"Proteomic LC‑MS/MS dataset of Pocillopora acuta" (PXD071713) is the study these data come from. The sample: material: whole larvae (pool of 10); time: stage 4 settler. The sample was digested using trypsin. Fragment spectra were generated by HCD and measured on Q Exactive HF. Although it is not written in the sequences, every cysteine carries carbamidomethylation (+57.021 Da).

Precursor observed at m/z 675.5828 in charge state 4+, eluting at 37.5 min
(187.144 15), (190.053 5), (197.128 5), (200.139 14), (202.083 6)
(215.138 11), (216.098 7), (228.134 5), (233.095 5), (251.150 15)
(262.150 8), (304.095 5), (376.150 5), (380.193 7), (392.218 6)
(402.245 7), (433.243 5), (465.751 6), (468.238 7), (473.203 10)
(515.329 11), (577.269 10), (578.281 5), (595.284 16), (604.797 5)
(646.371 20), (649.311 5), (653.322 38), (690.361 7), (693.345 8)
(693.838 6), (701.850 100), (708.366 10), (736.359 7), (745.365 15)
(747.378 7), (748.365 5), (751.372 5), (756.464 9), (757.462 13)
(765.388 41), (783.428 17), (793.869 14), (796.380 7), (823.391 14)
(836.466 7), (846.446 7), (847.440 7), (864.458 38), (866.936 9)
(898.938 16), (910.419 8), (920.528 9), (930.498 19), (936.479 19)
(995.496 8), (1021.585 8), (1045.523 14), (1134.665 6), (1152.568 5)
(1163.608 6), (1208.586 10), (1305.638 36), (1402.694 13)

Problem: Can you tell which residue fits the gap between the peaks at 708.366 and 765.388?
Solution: Observed difference: 57.022. Matching residue: glycine (G). Residue mass: 57.021.

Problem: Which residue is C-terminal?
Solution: R (arginine).

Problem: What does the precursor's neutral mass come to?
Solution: Take the m/z, subtract 1.00728, multiply what remains by 4, and you get 2698.302 Da.

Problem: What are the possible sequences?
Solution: LHENTIGVMTNSPPYDFHMLNLR (very strong)

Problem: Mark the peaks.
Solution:
m/z 187.144: int. TI-CO
m/z 197.128: int. TI-H2O
m/z 200.139: int. LN-CO
m/z 202.083: int. NS
m/z 215.138: int. TI
m/z 216.098: int. NT
m/z 228.134: int. LN
m/z 233.095: int. MT
m/z 251.150: b2
m/z 376.150: int. PYD
m/z 380.193: b3
m/z 392.218: y6++
m/z 402.245: y3
m/z 465.751: y7++
m/z 468.238: y11+++
m/z 473.203: int. PPYD
m/z 515.329: y4
m/z 577.269: b5-H2O
m/z 595.284: b5
m/z 604.797: y9++
m/z 646.371: y5
m/z 649.311: b12++
m/z 653.322: y10++
m/z 690.361: b6-H2O
m/z 701.850: y11++
m/z 708.366: b6
m/z 736.359: y12-H2O++
m/z 745.365: y12++
m/z 747.378: b7-H2O
m/z 748.365: b7-NH3
m/z 765.388: b7
m/z 783.428: y6
m/z 793.869: y13-NH3++
m/z 836.466: a8
m/z 846.446: b8-H2O
m/z 864.458: b8
m/z 930.498: y7
m/z 995.496: b9
m/z 1045.523: y8
m/z 1208.586: y9
m/z 1305.638: y10
m/z 1402.694: y11

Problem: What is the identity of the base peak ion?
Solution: The ion at m/z 701.850 is y11++, corresponding to the last 11 residues (PPYDFHMLNLR), charge 2+.

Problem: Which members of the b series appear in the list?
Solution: b2, b3, b5, b6, b7, b8, b9 and b12.

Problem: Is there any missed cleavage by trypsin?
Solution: The peptide contains none.